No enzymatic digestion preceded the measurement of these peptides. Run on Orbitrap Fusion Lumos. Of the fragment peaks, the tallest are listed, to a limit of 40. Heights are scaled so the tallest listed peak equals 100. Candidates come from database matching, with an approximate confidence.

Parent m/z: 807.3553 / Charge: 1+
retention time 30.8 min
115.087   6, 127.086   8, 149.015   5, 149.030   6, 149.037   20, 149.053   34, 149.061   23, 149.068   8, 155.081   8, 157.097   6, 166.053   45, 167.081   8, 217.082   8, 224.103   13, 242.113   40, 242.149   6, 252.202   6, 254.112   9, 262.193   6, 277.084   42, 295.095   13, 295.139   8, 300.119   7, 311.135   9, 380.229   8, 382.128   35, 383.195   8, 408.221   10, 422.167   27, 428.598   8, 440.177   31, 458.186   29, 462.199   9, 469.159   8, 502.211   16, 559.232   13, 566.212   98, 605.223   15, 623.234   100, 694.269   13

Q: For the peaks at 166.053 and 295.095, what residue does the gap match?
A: The gap comes to 129.042. The residue that fits is glutamate (E), residue mass 129.043.

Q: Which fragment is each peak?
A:
mz,ion
127.086,internal-GP-CO
155.081,internal-GP
166.053,y1
217.082,internal-SE
224.103,internal-GPS-H2O
242.113,internal-GPS
242.149,b3
277.084,y2-H2O
295.095,y2
382.128,y3
408.221,b5-H2O
469.159,y4
502.211,y5-CH4SO
559.232,y6-CH4SO
566.212,y5
605.223,y6-H2O
623.234,y6
694.269,y7

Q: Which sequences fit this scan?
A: LAGPSSEM[Oxidation]
P(correct): 99%
Lower-ranked matches: nothing close

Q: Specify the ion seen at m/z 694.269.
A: The ion y7 gives the peak at m/z 694.269; it corresponds to the last 7 residues (AGPSSEM), charge 1+.

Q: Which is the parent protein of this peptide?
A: Nuclear protein localization protein 4 homolog (NPLOC4, Q8TAT6), residues 82 to 89.